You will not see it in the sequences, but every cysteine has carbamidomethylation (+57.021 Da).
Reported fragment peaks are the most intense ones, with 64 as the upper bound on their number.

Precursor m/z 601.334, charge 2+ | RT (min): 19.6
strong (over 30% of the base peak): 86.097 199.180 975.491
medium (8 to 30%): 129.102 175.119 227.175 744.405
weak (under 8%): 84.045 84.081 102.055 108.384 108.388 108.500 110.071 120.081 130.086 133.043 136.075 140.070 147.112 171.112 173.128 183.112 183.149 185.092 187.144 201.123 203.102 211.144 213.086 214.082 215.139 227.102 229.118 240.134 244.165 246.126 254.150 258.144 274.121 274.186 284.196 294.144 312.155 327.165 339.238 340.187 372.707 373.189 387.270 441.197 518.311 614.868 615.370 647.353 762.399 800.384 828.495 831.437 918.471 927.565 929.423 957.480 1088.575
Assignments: imm(E-H2O) (84.05) | imm(L/I) (86.10) | imm(E) (102.06) | int(IG) (171.11) | y1 (175.12) | int(SP) (185.09) | a2 (199.18) | int(PE) (227.10) | b2 (227.18) | int(IGS-H2O) (240.13) | int(IGS) (258.14) | y2 (274.19) | b3 (284.20) | y6^2 (372.71) | y3 (387.27) | y4 (518.31) | y5 (647.35) | y6 (744.41) | y7 (831.44) | y8 (918.47) | y9-H2O (957.48) | y9 (975.49) | y10 (1088.58)
Rank 1: IIGSSPEMLVR, 0.99
Formula: C52H92N14O16S; Theoretical neutral mass: 1200.6536 Da; Cleavages seen: 10 of 10; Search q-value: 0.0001

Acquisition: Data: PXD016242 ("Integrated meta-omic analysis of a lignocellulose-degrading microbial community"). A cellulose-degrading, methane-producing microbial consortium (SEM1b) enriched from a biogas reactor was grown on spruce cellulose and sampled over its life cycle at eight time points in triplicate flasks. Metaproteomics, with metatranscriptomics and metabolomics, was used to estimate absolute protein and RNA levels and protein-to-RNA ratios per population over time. Proteins were subjected to digestion with trypsin. Spectra were recorded on Q Exactive using HCD fragmentation.